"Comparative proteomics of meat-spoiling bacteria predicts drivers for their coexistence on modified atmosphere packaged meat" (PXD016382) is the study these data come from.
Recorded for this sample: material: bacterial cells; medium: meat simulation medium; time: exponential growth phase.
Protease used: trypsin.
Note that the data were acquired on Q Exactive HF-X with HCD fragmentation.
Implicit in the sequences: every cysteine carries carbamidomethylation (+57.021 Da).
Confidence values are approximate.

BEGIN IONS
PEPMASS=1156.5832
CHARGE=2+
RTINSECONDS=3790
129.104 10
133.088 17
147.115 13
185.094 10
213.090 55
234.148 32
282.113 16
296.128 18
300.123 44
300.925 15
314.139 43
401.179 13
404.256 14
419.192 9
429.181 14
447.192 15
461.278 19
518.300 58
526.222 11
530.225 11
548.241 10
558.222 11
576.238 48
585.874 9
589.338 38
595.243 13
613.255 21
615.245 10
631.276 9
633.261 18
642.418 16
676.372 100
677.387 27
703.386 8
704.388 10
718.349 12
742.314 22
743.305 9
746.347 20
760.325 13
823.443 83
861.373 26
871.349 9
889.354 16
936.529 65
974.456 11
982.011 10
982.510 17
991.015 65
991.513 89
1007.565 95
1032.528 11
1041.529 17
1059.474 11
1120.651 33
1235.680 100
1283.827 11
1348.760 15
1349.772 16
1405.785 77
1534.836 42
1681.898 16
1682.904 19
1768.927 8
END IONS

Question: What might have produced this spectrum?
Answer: {"ETTPDSFEGIDIALFSAGGGISK": "firm"}

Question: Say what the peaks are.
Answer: 129.104 [y1-H2O]; 147.115 [y1]; 213.090 [b2-H2O]; 234.148 [y2]; 282.113 [int PDS-H2O]; 300.123 [int PDS]; 314.139 [b3-H2O]; 404.256 [y4]; 447.192 [int PDSF]; 461.278 [y5]; 518.300 [y6]; 526.222 [b5-H2O]; 576.238 [int PDSFE]; 589.338 [y7]; 613.255 [b6-H2O]; 633.261 [int PDSFEG]; 676.372 [y8]; 760.325 [b7-H2O]; 823.443 [y9]; 936.529 [y10]; 982.011 [y20-H2O^2]; 982.510 [y20-H2O^2 iso1]; 991.015 [y20^2]; 991.513 [y20^2 iso1]; 1007.565 [y11]; 1032.528 [y21-H2O^2]; 1041.529 [y21^2]; 1059.474 [b10-H2O]; 1120.651 [y12]; 1235.680 [y13]; 1348.760 [y14]; 1349.772 [y14 iso1]; 1405.785 [y15]; 1534.836 [y16]; 1681.898 [y17]; 1682.904 [y17 iso1]; 1768.927 [y18]